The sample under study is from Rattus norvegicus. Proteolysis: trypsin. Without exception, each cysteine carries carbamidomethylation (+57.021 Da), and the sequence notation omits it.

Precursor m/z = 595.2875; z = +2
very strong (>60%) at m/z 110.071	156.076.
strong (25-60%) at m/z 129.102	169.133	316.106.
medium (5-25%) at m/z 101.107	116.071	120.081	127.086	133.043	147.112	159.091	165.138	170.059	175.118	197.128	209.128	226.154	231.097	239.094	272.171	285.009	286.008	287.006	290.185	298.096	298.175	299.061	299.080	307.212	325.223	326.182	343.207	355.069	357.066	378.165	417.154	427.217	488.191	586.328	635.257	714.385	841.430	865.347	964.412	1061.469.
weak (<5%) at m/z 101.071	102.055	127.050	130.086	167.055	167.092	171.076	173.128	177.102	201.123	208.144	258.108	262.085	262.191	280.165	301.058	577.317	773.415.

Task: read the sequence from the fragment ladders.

The precursor ion at m/z 595.2875 carries charge 2+, so its neutral mass is 1188.560 Da.

The y ions, taken from the C-terminus, build up from water plus a proton (19.018):
y1 156.076: +137.058 = H
y2 316.106: +160.030 = C(+57.02)
y3 417.154: +101.048 = T
y4 488.191: +71.037 = A
y5 635.257: +147.066 = F
y7 865.347: +230.090 = maybe E + T, or M + V; order not shown
y8 964.412: +99.065 = V
y9 1061.469: +97.057 = P
Intact peptide (MH+) less the final y ion: 128.10 = K

b ladder, starting at 1.007 for a proton, read from the N-terminus:
b2 226.154: +225.147 = maybe K + P; order not shown
b3 325.223: +99.069 = V
b? 773.415: +448.192 = residues not identified by this step
Step from the final b ion to the whole peptide (MH+ - H2O): 398.14 = residues not identified by this step

What the steps support is KPV{230.090}FATCH; they leave the rest open.

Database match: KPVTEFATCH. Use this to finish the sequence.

TE accounts for the 230.090 gap (calc. 230.090).
Peptide mass: 1188.560 Da (calculated).

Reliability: confident, 99%
Ion assignments: 101.107: a1, 102.055: imm. E, 110.071: imm. H, 120.081: imm. F, 133.043: imm. C(cam), 156.076: y1, 169.133: int(PV-CO), 173.128: int(VT-CO), 197.128: int(PV), 201.123: int(VT), 208.144: b2-H2O, 209.128: b2-NH3, 226.154: b2, 231.097: int(TE), 262.085: int(TC), 280.165: int(PVT-H2O), 298.096: y2-H2O, 298.175: int(PVT), 307.212: b3-H2O, 316.106: y2, 325.223: b3, 378.165: int(TEF), 417.154: y3, 427.217: int(PVTE), 488.191: y4, 635.257: y5, 773.415: b7, 865.347: y7, 964.412: y8, 1061.469: y9